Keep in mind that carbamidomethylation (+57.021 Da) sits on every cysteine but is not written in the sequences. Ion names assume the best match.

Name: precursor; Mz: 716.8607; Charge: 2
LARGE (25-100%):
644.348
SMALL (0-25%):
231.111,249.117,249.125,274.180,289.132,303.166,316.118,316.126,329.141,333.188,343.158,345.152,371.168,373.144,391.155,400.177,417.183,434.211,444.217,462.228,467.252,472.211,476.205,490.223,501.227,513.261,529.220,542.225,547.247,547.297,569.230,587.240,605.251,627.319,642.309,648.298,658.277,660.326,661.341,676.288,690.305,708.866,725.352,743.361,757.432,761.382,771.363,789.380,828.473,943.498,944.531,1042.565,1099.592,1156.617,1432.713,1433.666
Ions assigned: 274.180: y2; 434.211: y3; 547.297: y4; 644.348: y5; 757.432: y6; 828.473: y7; 943.498: y8; 1042.565: y9; 1099.592: y10; 1156.617: y11; 391.155: b4; 490.223: b5; 605.251: b6; 676.288: b7; 789.380: b8; 417.183: y3-NH3; 627.319: y5-NH3; 316.126: b3-H2O; 373.144: b4-H2O; 472.211: b5-H2O; 587.240: b6-H2O; 658.277: b7-H2O; 771.363: b8-H2O; 249.125: a2; 462.228: a5; 648.298: a7; 761.382: a8; 1432.713: parent; 329.141: int GGVD; 343.158: int GVDA
Candidates, best first:
1. EFGGVDAIPLCVR 99%
Mods: only the fixed ones
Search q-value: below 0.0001
Order taken from the database: E1-F2, V12-R13

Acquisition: Enzymatic digestion was performed using trypsin.